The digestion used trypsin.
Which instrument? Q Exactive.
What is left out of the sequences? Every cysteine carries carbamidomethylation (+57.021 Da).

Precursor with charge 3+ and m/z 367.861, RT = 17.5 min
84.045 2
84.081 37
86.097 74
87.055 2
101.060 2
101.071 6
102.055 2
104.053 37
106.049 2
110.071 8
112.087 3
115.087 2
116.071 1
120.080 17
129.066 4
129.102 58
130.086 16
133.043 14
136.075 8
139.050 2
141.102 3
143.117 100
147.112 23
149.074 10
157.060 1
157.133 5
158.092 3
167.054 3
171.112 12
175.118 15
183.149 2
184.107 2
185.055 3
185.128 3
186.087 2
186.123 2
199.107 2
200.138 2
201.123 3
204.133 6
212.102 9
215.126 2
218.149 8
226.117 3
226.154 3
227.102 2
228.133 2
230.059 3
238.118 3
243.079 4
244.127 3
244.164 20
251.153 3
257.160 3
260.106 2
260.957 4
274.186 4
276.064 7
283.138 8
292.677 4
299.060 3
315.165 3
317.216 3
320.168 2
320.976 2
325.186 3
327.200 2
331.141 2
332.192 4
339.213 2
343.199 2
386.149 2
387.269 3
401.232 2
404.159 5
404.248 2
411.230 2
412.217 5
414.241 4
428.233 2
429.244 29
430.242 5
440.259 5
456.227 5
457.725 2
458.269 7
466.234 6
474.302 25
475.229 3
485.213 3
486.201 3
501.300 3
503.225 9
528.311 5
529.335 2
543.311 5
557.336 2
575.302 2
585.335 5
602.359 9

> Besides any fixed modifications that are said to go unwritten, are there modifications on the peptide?
None.

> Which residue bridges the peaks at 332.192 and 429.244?
Difference 97.052, in line with proline (P) (residue mass 97.053).

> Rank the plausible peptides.
GICDKVPNAK
Reliability: almost certain

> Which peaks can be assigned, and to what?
[(147.112, "y1"), (218.149, "y2"), (332.192, "y3"), (429.244, "y4"), (215.126, "y4(2+)"), (528.311, "y5"), (466.234, "y8(2+)"), (171.112, "b2"), (331.141, "b3"), (129.102, "y1-H2O"), (130.086, "y1-NH3"), (200.138, "y2-H2O"), (201.123, "y2-NH3"), (315.165, "y3-NH3"), (411.230, "y4-H2O"), (412.217, "y4-NH3"), (457.725, "y8-NH3(2+)"), (143.117, "a2"), (283.138, "internal PNA"), (343.199, "internal DKV"), (404.159, "internal CDK"), (503.225, "internal CDKV"), (84.081, "Imm-K-NH3"), (86.097, "Imm-L/I"), (87.055, "Imm-N"), (133.043, "Imm-C(cam)")]

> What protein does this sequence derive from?
2-isopropylmalate synthase (leuA, A0A0K2G8K3), residues 186 to 195.

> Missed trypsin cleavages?
After K5; 1 in total.

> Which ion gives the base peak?
m/z 143.117 corresponds to a2, i.e. the first 2 residues (GI), charge 1+, minus CO.

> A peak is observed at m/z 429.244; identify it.
m/z 429.244 corresponds to y4, i.e. the last 4 residues (PNAK), charge 1+.